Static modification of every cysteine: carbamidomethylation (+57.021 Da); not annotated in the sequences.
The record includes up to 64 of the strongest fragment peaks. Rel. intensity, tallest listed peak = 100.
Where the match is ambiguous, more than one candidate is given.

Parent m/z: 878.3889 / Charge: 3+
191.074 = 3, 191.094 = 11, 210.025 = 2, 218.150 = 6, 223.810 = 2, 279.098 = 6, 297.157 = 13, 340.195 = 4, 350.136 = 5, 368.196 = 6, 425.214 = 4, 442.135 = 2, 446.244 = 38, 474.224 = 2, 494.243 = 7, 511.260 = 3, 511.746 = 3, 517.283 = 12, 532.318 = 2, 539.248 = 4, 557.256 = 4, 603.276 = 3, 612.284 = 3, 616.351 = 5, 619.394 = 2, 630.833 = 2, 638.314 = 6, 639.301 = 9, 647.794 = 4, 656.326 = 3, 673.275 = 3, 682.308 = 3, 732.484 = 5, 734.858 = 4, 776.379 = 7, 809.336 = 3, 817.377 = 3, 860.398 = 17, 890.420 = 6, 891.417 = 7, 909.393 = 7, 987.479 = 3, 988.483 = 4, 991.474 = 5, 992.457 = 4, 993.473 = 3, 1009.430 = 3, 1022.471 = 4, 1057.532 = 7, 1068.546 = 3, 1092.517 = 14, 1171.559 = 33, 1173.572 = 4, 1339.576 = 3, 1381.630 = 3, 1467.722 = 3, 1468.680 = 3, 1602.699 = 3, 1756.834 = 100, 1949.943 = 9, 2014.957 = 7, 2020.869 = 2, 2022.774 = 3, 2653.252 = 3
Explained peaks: 218.150 [y2 +AK] | 446.244 [y4 +PM] | 517.283 [y5 +A] | 616.351 [y6 +V] | 776.379 [y7 +C] | 890.420 [y8 +N] | 991.474 [y9 +T] | 1092.517 [y10 +T] | 1339.576 [y12 +SC] | 279.098 [b2 +YD] | 350.136 [b3 +A] | 909.393 [b8] | 1022.471 [b9 +I] | 511.746 [b9^2] | 612.284 [b11^2 +SN] | 647.794 [b12^2 +A] | 1381.630 [b13 +S] | 603.276 [b11-H2O^2] | 682.308 [b13-H2O^2] | 891.417 [y8 13C]
ID: YDAAN[+0.9840]HHVISNASCTTNCVAPMAK (medium)

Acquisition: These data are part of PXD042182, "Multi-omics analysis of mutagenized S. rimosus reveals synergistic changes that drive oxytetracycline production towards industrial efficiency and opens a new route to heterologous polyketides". The origin of the sample is Streptomyces rimosus subsp. rimosus. Sample details: material: cells. The protease here was trypsin. Data acquired on Q Exactive HF. Charge deconvolution was applied to those fragments whose charge was readable.